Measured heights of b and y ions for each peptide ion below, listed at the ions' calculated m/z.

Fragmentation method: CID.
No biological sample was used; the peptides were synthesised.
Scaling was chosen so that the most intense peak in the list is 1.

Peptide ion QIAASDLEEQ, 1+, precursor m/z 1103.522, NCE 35
957.452;1.00 = b(9)
828.410;0.45 = b(8)
862.379;0.33 = y(8)
791.342;0.18 = y(7)
699.367;0.17 = b(7)
720.305;0.13 = y(6)
586.283;0.08 = b(6)
633.273;0.04 = y(5)
471.256;0.03 = b(5)
518.246;0.03 = y(4)
975.463;0.03 = y(9)

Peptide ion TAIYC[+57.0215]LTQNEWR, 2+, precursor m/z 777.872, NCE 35
833.390;1.00 = y(6)
1106.505;0.78 = y(8)
604.284;0.76 = y(4)
946.474;0.55 = y(7)
691.830;0.53 = y(10)^2+
732.342;0.52 = y(5)
1269.568;0.52 = y(9)
361.198;0.42 = y(2)
635.288;0.39 = y(9)^2+
722.354;0.31 = b(6)
951.460;0.31 = b(8)
1194.546;0.30 = b(10)
490.241;0.25 = y(3)
1380.625;0.17 = b(11)
609.270;0.15 = b(5)
823.402;0.13 = b(7)
286.176;0.12 = b(3)
1065.503;0.12 = b(9)
449.239;0.11 = b(4)
553.756;0.08 = y(8)^2+
1382.652;0.05 = y(10)
727.348;0.02 = y(11)^2+
473.741;0.01 = y(7)^2+

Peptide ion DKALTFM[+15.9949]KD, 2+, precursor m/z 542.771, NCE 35
485.257;1.00 = y(8)^2+
841.412;0.81 = y(7)
657.291;0.56 = y(5)
476.252;0.55 = b(8)^2+
770.375;0.50 = y(6)
428.250;0.37 = b(4)
823.402;0.21 = b(7)
409.175;0.20 = y(3)
556.244;0.19 = y(4)
529.298;0.17 = b(5)
244.129;0.16 = b(2)
315.166;0.16 = b(3)
262.140;0.10 = y(2)
676.366;0.07 = b(6)
412.205;0.06 = b(7)^2+
421.210;0.06 = y(7)^2+
278.625;0.03 = y(4)^2+
951.497;0.03 = b(8)

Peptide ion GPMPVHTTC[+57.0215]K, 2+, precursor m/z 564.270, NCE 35
842.419;1.00 = y(7)
421.713;0.30 = y(7)^2+
487.233;0.15 = y(8)^2+
646.298;0.14 = y(5)
619.302;0.12 = b(6)
509.239;0.10 = y(4)
535.760;0.09 = y(9)^2+
973.459;0.09 = y(8)
286.122;0.06 = b(3)
482.243;0.06 = b(5)
981.428;0.06 = b(9)
745.366;0.05 = y(6)
408.191;0.04 = y(3)
307.143;0.03 = y(2)
491.218;0.03 = b(9)^2+
821.397;0.03 = b(8)
373.187;0.02 = y(6)^2+
720.350;0.02 = b(7)

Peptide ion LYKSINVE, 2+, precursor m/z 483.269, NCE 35
689.383;1.00 = y(6)
818.477;0.59 = b(7)
474.256;0.56 = y(4)
277.155;0.28 = b(2)
719.409;0.28 = b(6)
409.742;0.20 = b(7)^2+
247.129;0.19 = y(2)
605.366;0.19 = b(5)
148.060;0.17 = y(1)
361.172;0.14 = y(3)
405.250;0.11 = b(3)
561.288;0.11 = y(5)
852.446;0.10 = y(7)
492.282;0.04 = b(4)
360.208;0.03 = b(6)^2+
426.727;0.01 = y(7)^2+

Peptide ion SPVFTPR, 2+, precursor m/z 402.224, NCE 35
520.288;1.00 = y(4)
619.356;0.58 = y(5)
358.708;0.54 = y(6)^2+
373.219;0.46 = y(3)
284.160;0.35 = b(3)
310.182;0.25 = y(5)^2+
185.092;0.23 = b(2)
431.229;0.14 = b(4)
272.172;0.09 = y(2)
532.277;0.04 = b(5)
175.119;0.01 = y(1)

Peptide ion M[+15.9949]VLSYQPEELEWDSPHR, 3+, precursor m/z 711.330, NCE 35
943.439;1.00 = y(15)^2+
886.897;0.64 = y(14)^2+
697.820;0.22 = y(11)^2+
843.381;0.19 = y(13)^2+
360.195;0.11 = b(3)
611.290;0.10 = y(5)
797.369;0.09 = y(6)
496.263;0.08 = y(4)
761.850;0.08 = y(12)^2+
247.111;0.06 = b(2)
738.349;0.05 = b(6)
835.402;0.05 = b(7)
409.231;0.04 = y(3)
926.411;0.04 = y(7)
1394.634;0.04 = y(11)
979.435;0.03 = b(16)^2+
992.974;0.03 = y(16)^2+
1093.487;0.03 = b(9)
248.635;0.02 = y(4)^2+
399.188;0.02 = y(6)^2+
447.227;0.02 = b(4)
520.251;0.02 = y(8)^2+
610.291;0.02 = b(5)
649.294;0.02 = y(10)^2+
1206.571;0.02 = b(10)
584.773;0.01 = y(9)^2+
1039.496;0.01 = y(8)
1168.538;0.01 = y(9)

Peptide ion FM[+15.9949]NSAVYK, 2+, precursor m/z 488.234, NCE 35
681.357;1.00 = y(6)
310.176;0.22 = y(2)
295.111;0.17 = b(2)
567.314;0.13 = y(5)
828.392;0.12 = y(7)
409.245;0.10 = y(3)
480.282;0.09 = y(4)
829.355;0.08 = b(7)
666.292;0.07 = b(6)
147.113;0.02 = y(1)

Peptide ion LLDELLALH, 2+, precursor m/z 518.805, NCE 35
810.436;1.00 = y(7)
453.282;0.27 = y(4)
340.198;0.24 = y(3)
227.175;0.20 = b(2)
697.413;0.19 = b(6)
566.366;0.17 = y(5)
584.329;0.15 = b(5)
695.409;0.11 = y(6)
471.245;0.09 = b(4)
342.202;0.06 = b(3)
768.450;0.06 = b(7)
269.161;0.04 = y(2)
881.534;0.04 = b(8)
923.520;0.04 = y(8)
462.263;0.03 = y(8)^2+
156.077;0.02 = y(1)
405.721;0.02 = y(7)^2+

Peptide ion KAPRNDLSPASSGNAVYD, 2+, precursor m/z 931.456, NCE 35
783.405;1.00 = b(16)^2+
864.937;0.59 = b(17)^2+
831.890;0.45 = y(16)^2+
980.432;0.37 = y(10)
882.479;0.34 = b(8)
733.871;0.29 = b(15)^2+
682.363;0.27 = b(6)
795.447;0.18 = b(7)
867.408;0.17 = y(17)^2+
883.379;0.15 = y(9)
725.310;0.14 = y(7)
1050.569;0.12 = b(10)
698.352;0.10 = b(14)^2+
1067.464;0.09 = y(11)
1180.548;0.09 = y(12)
812.342;0.07 = y(8)
1137.601;0.05 = b(11)
979.532;0.03 = b(9)
1224.633;0.03 = b(12)
1281.655;0.03 = b(13)
1662.772;0.03 = y(16)
567.336;0.02 = b(5)
569.304;0.02 = b(11)^2+
638.278;0.02 = y(6)
641.331;0.02 = b(13)^2+
1395.698;0.02 = b(14)
1466.735;0.02 = b(15)
297.192;0.01 = b(3)
453.293;0.01 = b(4)
612.820;0.01 = b(12)^2+
1565.803;0.01 = b(16)

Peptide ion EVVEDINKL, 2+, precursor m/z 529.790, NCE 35
731.393;1.00 = y(6)
602.351;0.88 = y(5)
830.462;0.69 = y(7)
374.240;0.68 = y(3)
415.735;0.68 = y(7)^2+
464.243;0.50 = b(8)^2+
229.118;0.44 = b(2)
487.324;0.31 = y(4)
927.478;0.24 = b(8)
260.197;0.23 = y(2)
799.383;0.15 = b(7)
685.340;0.12 = b(6)
328.187;0.08 = b(3)
457.229;0.08 = b(4)
572.256;0.05 = b(5)
366.200;0.03 = y(6)^2+
244.166;0.02 = y(4)^2+
929.530;0.01 = y(8)

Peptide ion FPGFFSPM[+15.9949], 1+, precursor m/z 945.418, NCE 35
683.319;1.00 = b(6)
596.287;0.41 = b(5)
780.372;0.22 = b(7)
449.218;0.21 = b(4)
798.349;0.15 = y(7)
350.138;0.11 = y(3)
302.150;0.10 = b(3)
497.206;0.07 = y(4)
701.296;0.06 = y(6)
263.106;0.02 = y(2)
644.275;0.02 = y(5)

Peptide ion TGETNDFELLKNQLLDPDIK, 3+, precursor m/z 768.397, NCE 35
1008.536;1.00 = y(17)^2+
472.277;0.70 = y(4)
700.388;0.61 = y(6)
916.457;0.60 = b(16)^2+
958.012;0.42 = y(16)^2+
1073.057;0.34 = y(18)^2+
813.472;0.32 = y(7)
592.338;0.30 = y(10)^2+
260.197;0.24 = y(2)
1022.497;0.24 = b(18)^2+
587.304;0.23 = y(5)
745.860;0.23 = b(13)^2+
843.477;0.22 = y(14)^2+
802.402;0.21 = b(14)^2+
900.991;0.20 = y(15)^2+
705.422;0.19 = y(12)^2+
648.880;0.18 = y(11)^2+
1120.516;0.18 = b(10)
1101.568;0.16 = y(19)^2+
1055.573;0.14 = y(9)
858.944;0.11 = b(15)^2+
288.119;0.07 = b(3)
1007.432;0.07 = b(9)
618.237;0.06 = b(6)
941.530;0.06 = y(8)
1079.039;0.06 = b(19)^2+
894.348;0.05 = b(8)
1248.611;0.05 = b(11)
389.167;0.04 = b(4)
528.290;0.04 = y(9)^2+
681.830;0.04 = b(12)^2+
503.210;0.03 = b(5)
1362.654;0.02 = b(12)
624.809;0.01 = b(11)^2+
1490.712;0.01 = b(13)